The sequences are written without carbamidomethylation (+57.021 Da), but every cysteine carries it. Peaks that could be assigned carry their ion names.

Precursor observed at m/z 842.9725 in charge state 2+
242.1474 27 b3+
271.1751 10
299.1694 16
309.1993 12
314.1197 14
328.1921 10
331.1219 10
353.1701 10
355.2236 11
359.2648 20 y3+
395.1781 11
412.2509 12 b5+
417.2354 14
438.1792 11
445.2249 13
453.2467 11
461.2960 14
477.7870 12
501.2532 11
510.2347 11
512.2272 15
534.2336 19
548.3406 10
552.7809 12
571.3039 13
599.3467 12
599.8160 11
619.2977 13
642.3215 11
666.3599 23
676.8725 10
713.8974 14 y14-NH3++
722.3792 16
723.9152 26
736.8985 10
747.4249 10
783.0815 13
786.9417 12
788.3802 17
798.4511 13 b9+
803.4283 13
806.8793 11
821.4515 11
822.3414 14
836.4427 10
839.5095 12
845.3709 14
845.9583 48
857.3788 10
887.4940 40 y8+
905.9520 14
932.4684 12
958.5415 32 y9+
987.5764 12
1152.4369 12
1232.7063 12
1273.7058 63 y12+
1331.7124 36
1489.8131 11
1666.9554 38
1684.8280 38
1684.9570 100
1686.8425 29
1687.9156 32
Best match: GALIGPFAAEGGWVLVK [high, 90%]
Formula: C81H125N19O20 | Monoisotopic mass: 1683.9348 Da | Error: -2.6 ppm | Explained intensity: 19% | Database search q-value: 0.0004 | Protein's organism: Caulobacter vibrioides | Stretches of unproven order: G1-L3, I4-G5, P6-A8, E10-V14, L15-K17

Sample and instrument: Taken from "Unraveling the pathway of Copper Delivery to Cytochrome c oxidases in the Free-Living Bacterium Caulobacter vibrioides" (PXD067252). Taxon: Caulobacter vibrioides NA1000. Conditions of this sample: strain: NA1000; material: whole cells. enzyme=trypsin. Instrument | timsTOF Pro.